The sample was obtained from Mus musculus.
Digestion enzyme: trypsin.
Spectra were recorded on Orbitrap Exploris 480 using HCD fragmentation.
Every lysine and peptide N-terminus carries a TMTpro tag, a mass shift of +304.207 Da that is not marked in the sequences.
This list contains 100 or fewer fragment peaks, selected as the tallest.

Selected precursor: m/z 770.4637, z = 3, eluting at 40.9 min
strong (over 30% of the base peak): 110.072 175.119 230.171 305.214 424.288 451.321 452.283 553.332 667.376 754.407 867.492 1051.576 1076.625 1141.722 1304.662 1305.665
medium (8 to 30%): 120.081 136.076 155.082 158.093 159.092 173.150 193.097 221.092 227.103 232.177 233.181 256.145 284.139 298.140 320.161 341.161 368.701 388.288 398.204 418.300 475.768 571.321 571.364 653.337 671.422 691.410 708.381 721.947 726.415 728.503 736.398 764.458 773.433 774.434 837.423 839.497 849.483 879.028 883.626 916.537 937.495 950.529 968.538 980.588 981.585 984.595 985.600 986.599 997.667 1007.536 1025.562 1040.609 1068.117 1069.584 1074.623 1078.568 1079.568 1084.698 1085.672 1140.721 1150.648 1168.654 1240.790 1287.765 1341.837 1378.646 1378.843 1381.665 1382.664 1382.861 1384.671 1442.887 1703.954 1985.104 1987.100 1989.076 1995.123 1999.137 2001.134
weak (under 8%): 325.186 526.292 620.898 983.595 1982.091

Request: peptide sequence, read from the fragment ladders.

Precursor neutral mass is 2308.369 Da (m/z 770.4637, charge state 3+).

y ions in order from the C-terminus, measured from water plus a proton (19.018):
y1 451.321: +432.303 = K(+304.21)
y2 883.626: +432.305 = K(+304.21)
y3 997.667: +114.041 = N
y4 1084.698: +87.031 = S
y5 1141.722: +57.024 = G
y6 1240.790: +99.068 = V
y7 1341.837: +101.047 = T
y8 1442.887: +101.050 = T
Mass difference, last y ion to MH+: 866.49 = a gap, not read here

Stepping through the b ions from the N-terminus, beginning from a proton (1.007):
b1 452.283: +451.276 = F with the terminal +304.21
b2 553.332: +101.049 = T
b3 667.376: +114.044 = N
b4 754.407: +87.031 = S
b5 867.492: +113.085 = L/I
b6 968.538: +101.046 = T
b7 1069.584: +101.046 = T
b8 1168.654: +99.070 = V

The assignment is FTNSLTTVGSNKK, and calculation gives its mass as 2308.357 Da. Telling L from I takes more than these masses.

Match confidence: confident, 99%
Ion assignments: b4+ 754.407; b1+ 452.283; whole tag 305.214; y1+ 451.321; y5+ 1141.722; b5+ 867.492; b3+ 667.376; b2+ 553.332; b7-H2O+ 1051.576; a1+ 424.288; y8+ 1442.887; b6+ 968.538; y5++ 571.364; b7+ 1069.584; b8+ 1168.654; b4-H2O+ 736.398; y7+ 1341.837; a4+ 726.415; a5+ 839.497; b5-H2O+ 849.483; b8-H2O+ 1150.648; b6-H2O+ 950.529; y6+ 1240.790; y7++ 671.422; y3+ 997.667; y4+ 1084.698; y8++ 721.947; y2+ 883.626; immonium F 120.081; internal GSNK 691.410; prec-H2O+++ 764.458; y11++ 879.028; y6++ 620.898